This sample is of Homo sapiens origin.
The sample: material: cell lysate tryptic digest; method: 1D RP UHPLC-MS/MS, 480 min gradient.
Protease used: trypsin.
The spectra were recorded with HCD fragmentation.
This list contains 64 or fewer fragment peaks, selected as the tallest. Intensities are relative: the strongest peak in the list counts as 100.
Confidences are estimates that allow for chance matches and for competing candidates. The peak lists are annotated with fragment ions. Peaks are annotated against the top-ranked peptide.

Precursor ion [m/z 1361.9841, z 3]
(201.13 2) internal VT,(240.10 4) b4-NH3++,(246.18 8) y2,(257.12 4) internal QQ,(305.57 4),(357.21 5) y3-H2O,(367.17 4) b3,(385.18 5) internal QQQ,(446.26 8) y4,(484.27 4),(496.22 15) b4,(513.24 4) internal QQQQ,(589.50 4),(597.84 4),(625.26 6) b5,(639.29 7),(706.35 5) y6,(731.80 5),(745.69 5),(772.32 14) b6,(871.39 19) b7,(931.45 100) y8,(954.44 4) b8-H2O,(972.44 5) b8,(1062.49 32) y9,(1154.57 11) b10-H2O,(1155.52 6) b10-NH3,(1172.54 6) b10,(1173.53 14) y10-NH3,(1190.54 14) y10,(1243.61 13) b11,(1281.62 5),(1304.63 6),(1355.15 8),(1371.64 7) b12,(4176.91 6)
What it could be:
1. TQHEEFVTSLAQQQQQQQQQQQQLQMPQMEAEVK picked at isotope +1 (low, 40%)
Observed mass: 4082.930 Da (M+1 peak)